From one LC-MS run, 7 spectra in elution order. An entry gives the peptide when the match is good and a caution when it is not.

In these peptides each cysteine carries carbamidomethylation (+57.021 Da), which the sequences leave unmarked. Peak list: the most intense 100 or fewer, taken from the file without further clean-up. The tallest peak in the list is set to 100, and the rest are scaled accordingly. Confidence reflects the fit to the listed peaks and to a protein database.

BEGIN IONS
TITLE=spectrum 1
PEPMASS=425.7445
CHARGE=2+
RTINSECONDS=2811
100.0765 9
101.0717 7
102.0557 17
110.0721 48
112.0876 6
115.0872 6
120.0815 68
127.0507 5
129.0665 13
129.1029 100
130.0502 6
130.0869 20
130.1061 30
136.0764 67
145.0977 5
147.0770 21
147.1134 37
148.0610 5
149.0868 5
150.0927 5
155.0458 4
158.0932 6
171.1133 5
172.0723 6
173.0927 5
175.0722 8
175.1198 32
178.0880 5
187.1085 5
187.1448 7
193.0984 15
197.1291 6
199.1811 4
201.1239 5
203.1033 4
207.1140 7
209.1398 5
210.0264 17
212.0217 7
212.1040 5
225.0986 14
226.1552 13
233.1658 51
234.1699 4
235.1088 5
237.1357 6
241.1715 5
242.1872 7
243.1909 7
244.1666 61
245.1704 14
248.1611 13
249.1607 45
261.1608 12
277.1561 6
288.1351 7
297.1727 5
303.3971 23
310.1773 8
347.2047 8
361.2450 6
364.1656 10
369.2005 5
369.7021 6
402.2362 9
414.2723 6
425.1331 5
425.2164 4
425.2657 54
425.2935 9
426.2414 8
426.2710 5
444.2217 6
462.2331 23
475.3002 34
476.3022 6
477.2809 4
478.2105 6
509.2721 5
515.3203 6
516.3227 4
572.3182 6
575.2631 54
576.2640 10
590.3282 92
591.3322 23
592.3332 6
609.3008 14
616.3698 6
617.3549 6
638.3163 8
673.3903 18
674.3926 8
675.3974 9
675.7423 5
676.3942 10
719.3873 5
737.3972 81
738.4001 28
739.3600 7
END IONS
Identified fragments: none made
Suggested sequence: unassigned

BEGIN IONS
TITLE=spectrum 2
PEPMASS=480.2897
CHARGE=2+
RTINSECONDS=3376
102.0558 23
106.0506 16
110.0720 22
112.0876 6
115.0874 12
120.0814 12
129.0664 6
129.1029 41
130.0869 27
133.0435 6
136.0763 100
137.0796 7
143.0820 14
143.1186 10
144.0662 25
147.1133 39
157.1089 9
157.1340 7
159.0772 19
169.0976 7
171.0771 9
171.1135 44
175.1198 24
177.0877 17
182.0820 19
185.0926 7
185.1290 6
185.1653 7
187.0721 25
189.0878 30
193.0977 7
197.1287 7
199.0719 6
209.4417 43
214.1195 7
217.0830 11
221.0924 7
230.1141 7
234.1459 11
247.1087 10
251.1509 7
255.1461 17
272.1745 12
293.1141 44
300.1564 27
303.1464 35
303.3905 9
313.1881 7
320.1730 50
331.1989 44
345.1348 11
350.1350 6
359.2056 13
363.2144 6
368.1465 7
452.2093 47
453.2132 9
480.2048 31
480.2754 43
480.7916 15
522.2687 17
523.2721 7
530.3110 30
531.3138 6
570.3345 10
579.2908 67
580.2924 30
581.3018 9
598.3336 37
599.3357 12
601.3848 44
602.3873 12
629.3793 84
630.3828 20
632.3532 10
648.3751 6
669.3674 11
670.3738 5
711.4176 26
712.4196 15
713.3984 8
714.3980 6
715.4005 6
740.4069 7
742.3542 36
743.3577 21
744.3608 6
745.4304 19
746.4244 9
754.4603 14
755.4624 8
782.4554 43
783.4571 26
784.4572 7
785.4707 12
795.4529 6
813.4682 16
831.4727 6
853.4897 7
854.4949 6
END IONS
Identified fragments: 147.1133: y1 +K, 234.1459: y2 +S, 331.1989: y3 +P, 530.3110: b4, 629.3793: b5 +V, 813.4682: b7 +PS, 129.1029: y1-H2O, 130.0869: y1-NH3, 313.1881: y3-H2O, 795.4529: b7-H2O, 601.3848: a5, 785.4707: a7, 570.3345: internal-PLYVP, 112.0876: imm(R-NH3), 136.0763: imm(Y), 137.0796: imm(Y) iso1, 531.3138: b4 iso1, 602.3873: a5 iso1, 630.3828: b5 iso1
Suggested sequence: RPLYVPSK
ID confidence: strong
Other possibilities: -
Elemental formula: C45H74N12O11; Precursor error: +5.0 ppm; Backbone bonds with an ion: 4 of 7; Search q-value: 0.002; Source protein: Alanine--glyoxylate aminotransferase (Agxt, Q9W3Z3); Location: 11-18; Organism: Drosophila melanogaster

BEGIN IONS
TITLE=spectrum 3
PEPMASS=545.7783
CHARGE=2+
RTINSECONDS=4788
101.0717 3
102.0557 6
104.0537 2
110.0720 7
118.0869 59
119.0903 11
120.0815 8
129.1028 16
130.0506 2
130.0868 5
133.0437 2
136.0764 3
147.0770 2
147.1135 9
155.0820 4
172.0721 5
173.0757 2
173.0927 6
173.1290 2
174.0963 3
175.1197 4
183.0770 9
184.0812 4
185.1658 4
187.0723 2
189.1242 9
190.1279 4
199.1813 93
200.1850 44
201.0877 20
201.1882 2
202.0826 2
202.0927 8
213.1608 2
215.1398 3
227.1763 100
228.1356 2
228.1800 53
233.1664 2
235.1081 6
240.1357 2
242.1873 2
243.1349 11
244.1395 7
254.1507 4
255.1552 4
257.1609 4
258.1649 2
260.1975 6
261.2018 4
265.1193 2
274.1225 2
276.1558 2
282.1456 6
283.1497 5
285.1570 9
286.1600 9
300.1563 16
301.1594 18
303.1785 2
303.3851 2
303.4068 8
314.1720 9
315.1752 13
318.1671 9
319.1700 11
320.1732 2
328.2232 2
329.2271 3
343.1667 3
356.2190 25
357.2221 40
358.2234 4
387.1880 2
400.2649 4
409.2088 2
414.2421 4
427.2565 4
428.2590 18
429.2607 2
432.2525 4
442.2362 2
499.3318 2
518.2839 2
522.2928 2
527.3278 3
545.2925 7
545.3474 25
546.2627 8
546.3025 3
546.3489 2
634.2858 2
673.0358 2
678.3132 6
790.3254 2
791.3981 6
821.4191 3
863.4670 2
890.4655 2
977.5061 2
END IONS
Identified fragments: 147.1135: y1 +K, 276.1558: y2 +E, 518.2839: y4 +LE, 678.3132: y5 +C, 791.3981: y6 +L, 890.4655: y7 +V, 201.0877: b2 +EA, 300.1563: b3 +V, 129.1028: y1-H2O, 130.0868: y1-NH3, 387.1880: y3-H2O, 183.0770: b2-H2O, 282.1456: b3-H2O, 102.0557: a1, 173.0927: a2, 133.0437: imm(C(cam))
Suggested sequence: EAVLCLEEK
ID confidence: strong
Other possibilities: -
Elemental formula: C46H79N11O17S; Precursor error: +4.1 ppm; Backbone bonds with an ion: 6 of 8; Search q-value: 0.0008; Source protein: Trifunctional enzyme subunit alpha, mitochondrial (Mtpalpha, Q9V397); Location: 697-705; Organism: Drosophila melanogaster

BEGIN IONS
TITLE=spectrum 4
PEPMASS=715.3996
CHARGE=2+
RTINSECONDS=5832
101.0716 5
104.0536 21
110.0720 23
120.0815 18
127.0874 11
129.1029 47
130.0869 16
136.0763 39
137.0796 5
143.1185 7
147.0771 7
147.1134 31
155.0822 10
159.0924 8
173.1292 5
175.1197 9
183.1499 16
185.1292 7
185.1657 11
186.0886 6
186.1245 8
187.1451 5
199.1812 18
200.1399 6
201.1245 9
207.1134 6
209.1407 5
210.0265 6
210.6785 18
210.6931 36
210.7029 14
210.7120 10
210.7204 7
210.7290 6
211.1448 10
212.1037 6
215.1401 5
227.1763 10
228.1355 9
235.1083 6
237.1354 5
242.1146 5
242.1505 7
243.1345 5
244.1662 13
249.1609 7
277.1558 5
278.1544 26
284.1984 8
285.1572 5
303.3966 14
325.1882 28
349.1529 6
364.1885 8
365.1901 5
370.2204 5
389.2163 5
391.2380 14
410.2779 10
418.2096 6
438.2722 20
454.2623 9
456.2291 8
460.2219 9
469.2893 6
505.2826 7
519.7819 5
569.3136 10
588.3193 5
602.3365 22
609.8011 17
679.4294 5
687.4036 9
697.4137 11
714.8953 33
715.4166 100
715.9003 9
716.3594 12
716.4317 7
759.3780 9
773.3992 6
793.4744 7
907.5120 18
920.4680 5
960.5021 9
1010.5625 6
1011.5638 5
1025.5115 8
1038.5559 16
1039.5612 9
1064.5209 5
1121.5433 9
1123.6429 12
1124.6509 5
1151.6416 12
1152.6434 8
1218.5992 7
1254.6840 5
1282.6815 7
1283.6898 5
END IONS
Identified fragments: 147.1134: y1 +K, 278.1544: y2 +M, 391.2380: y3 +L, 960.5021: y8, 370.2204: b3 +NVR, 469.2893: b4 +V, 679.4294: b6 +PL, 793.4744: b7 +N, 907.5120: b8 +N, 454.2623: b8^2, 1038.5559: b9 +M, 519.7819: b9^2, 1151.6416: b10 +L, 1282.6815: b11 +M, 129.1029: y1-H2O, 130.0869: y1-NH3, 186.1245: a2, 1010.5625: a9, 1123.6429: a10, 1254.6840: a11, 714.8953: p^2, 325.1882: internal-PLN, 104.0536: imm(M), 1011.5638: a9 iso1, 1039.5612: b9 iso1, 1124.6509: a10 iso1, 1152.6434: b10 iso1, 1283.6898: b11 iso1
Suggested sequence: NVRVPLNNMLMK selected as M+1
ID confidence: very strong
Other possibilities: -
Elemental formula: C61H109N19O16S2; Backbone bonds with an ion: 8 of 11; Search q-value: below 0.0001; Source protein: Acyl-coenzyme A oxidase 1 (Acox1, Q7KML2); Location: 257-268; Organism: Drosophila melanogaster

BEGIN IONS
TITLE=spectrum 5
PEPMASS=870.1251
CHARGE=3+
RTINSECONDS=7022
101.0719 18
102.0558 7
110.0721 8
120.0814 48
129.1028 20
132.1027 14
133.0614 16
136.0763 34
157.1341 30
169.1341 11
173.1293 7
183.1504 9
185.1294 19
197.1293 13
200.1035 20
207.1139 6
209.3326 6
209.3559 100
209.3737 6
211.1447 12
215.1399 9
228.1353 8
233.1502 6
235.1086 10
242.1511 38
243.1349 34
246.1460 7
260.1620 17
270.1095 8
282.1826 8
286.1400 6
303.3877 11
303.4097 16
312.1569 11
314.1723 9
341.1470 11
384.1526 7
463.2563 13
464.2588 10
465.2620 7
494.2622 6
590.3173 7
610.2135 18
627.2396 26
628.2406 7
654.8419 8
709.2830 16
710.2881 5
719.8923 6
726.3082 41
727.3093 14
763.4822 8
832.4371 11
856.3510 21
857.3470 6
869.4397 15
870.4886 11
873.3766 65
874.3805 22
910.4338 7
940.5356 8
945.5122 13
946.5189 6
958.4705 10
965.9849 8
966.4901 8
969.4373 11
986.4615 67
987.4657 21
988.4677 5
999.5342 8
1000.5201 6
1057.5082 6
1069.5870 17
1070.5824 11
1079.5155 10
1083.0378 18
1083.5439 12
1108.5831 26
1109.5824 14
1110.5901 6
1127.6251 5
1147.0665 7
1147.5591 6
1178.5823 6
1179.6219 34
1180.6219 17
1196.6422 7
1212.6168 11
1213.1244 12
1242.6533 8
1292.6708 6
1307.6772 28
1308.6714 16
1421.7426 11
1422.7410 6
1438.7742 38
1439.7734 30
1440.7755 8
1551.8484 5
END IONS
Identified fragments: 132.1027: y1 +L, 260.1620: y2 +Q, 494.2622: y4 +YA, 999.5342: y9, 1127.6251: y10 +K, 1242.6533: y11 +D, 1438.7742: y13 +PV, 719.8923: y13^2, 1551.8484: y14 +I, 1212.6168: y22^2, 185.1294: b2 +IA, 282.1826: b3 +P, 910.4338: b9, 1057.5082: b10 +F, 242.1511: y2-H2O, 243.1349: y2-NH3, 314.1723: y3-NH3, 590.3173: y5-NH3, 1421.7426: y13-NH3, 157.1341: a2, 270.1095: internal-PGD, 312.1569: internal-PVD, 341.1470: internal-APGD, 384.1526: internal-PGDN, 627.2396: internal-PGDNNE, 101.0719: imm(Q), 102.0558: imm(E), 110.0721: imm(H), 120.0814: imm(F), 136.0763: imm(Y), 628.2406: internal-PGDNNE iso1, 1213.1244: y22^2 iso1, 1422.7410: y13-NH3 iso1, 1439.7734: y13 iso1, 1440.7755: y13 iso2
Suggested sequence: IAPGDNNEVFIPVDKPHGTIYAQL
ID confidence: strong
Other possibilities: -
Elemental formula: C119H182N30O36; Precursor error: +7.7 ppm; Backbone bonds with an ion: 11 of 23; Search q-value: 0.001

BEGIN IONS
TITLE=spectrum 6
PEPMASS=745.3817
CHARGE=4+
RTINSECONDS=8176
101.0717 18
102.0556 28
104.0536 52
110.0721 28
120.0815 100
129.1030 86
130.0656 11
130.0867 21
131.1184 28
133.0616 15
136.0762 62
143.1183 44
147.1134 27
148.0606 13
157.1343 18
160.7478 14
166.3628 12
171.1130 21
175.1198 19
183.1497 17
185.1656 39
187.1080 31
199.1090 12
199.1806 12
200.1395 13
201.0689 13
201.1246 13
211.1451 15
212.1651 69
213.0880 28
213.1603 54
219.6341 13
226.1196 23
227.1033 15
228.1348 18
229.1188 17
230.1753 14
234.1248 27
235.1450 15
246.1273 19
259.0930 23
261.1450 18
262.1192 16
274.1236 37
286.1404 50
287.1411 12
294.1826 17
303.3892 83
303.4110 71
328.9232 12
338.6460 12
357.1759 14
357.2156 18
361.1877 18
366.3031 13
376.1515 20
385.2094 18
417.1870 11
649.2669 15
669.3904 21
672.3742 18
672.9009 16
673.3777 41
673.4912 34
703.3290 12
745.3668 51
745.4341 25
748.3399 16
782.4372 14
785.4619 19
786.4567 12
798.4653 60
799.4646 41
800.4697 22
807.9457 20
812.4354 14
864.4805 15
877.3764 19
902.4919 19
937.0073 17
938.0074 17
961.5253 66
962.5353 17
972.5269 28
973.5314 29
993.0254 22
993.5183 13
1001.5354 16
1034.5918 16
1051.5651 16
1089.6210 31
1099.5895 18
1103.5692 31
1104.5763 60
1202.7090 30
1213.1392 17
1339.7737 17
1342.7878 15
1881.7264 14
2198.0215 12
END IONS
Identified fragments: 175.1198: y1 +R, 798.4653: y6, 961.5253: y7 +Y, 1089.6210: y8 +K, 1202.7090: y9 +L, 937.0073: y15^2, 274.1236: b2 +LC, 649.2669: b5 +PDY, 748.3399: b6 +V, 877.3764: b7 +E, 246.1273: a2, 101.0717: imm(Q), 102.0556: imm(E), 136.0762: imm(Y), 799.4646: y6 iso1, 800.4697: y6 iso2, 962.5353: y7 iso1
Suggested sequence: LCPDYVEVQEEQGNLLKYPQVWLR selected as M+2
ID confidence: moderate
Other possibilities: LCPDYVEVQ[+0.9840]EEQGNLLKYPQVWLR selected as M+1 [very weak]
The extra dalton could be deamidation or an isotope peak.

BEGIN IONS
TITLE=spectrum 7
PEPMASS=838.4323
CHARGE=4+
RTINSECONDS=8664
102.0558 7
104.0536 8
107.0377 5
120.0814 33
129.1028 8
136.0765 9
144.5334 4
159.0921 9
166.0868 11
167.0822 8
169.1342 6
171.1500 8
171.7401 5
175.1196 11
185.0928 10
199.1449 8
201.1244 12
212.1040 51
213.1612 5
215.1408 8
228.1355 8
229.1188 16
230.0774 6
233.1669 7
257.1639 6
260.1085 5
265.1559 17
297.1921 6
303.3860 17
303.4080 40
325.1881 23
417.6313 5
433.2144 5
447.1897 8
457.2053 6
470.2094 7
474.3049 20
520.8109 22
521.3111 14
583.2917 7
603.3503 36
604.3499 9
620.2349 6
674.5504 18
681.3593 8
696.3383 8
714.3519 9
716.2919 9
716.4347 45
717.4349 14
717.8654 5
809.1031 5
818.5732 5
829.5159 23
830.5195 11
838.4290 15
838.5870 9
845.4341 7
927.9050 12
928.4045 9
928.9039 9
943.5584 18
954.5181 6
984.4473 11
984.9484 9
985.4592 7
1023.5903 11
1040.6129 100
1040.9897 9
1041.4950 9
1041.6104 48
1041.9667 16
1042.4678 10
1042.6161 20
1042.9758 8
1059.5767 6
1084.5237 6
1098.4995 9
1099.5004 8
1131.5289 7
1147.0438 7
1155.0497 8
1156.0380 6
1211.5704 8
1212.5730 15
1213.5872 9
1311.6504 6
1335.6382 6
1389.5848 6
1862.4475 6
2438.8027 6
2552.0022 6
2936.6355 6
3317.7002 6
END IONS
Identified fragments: 175.1196: y1 +R, 474.3049: y4 +SIV, 603.3503: y5 +E, 716.4347: y6 +L, 829.5159: y7 +I, 943.5584: y8 +N, 1040.6129: y9 +P, 520.8109: y9^2, 229.1188: b2 +ID, 984.4473: b16^2, 1041.9667: b17^2 +D, 1098.4995: b18^2 +I, 1155.0497: b19^2 +I, 257.1639: y2-NH3, 1023.5903: y9-NH3, 201.1244: a2, 167.0822: internal-PS-H2O, 185.0928: internal-PS, 212.1040: internal-PN, 213.1612: internal-IV, 228.1355: internal-NI, 325.1881: internal-IPN, 447.1897: internal-DPSF, 102.0558: imm(E), 120.0814: imm(F), 521.3111: y9^2 iso1, 604.3499: y5 iso1, 717.4349: y6 iso1, 830.5195: y7 iso1, 984.9484: b16^2 iso1, 1041.6104: y9 iso1, 1042.4678: b17^2 iso1, 1042.6161: y9 iso2, 1042.9758: b17^2 iso2
Suggested sequence: IDPSFDQKDFLRDCETDIIPNILESIVR selected as M+2
ID confidence: strong
Other possibilities: -
Elemental formula: C147H234N38O49S; Backbone bonds with an ion: 11 of 27; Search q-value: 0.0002

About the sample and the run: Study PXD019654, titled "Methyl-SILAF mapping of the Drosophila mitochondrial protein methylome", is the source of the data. The biological material was derived from Drosophila melanogaster. Cleavage enzyme: trypsin. MS/MS fragmentation: HCD.